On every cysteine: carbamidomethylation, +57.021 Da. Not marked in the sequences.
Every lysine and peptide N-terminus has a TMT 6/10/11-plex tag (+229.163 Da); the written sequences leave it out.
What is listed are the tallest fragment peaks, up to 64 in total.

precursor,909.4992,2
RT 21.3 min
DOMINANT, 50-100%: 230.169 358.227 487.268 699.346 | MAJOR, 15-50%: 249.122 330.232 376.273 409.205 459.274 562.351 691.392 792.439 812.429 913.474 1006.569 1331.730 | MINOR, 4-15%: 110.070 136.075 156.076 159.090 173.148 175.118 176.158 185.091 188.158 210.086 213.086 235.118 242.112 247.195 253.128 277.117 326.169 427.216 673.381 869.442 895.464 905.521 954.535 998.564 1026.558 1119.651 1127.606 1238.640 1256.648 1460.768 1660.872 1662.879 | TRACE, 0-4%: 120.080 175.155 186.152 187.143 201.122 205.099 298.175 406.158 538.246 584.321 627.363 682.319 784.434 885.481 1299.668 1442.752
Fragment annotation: 376.273 -> y1, 562.351 -> y2, 691.392 -> y3, 792.439 -> y4, 905.521 -> y5, 1006.569 -> y6, 1119.651 -> y7, 1331.730 -> y9, 1460.768 -> y10, 358.227 -> b1, 487.268 -> b2, 584.321 -> b3, 699.346 -> b4, 812.429 -> b5, 913.474 -> b6, 1026.558 -> b7, 1127.606 -> b8, 1256.648 -> b9, 673.381 -> y3-H2O, 682.319 -> b4-NH3, 895.464 -> b6-H2O, 1238.640 -> b9-H2O, 330.232 -> a1, 459.274 -> a2, 784.434 -> a5, 885.481 -> a6, 998.564 -> a7, 185.091 -> internal PD-CO, 213.086 -> internal PD, 326.169 -> internal PDI, 427.216 -> internal PDIT, 159.090 -> imm. W, 230.169 -> cleaved tag
Candidates:
  QEPDITITEWK | 99%
Chemical formula: C77[13C]8H134N16[15N]2O25
Calculated mass: 1816.9977 Da
Share of listed intensity explained: 77%
Bond coverage: 10 of 10
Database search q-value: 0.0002
Order not shown by the fragments: none

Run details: Digestion protease: trypsin. Fragmented using HCD.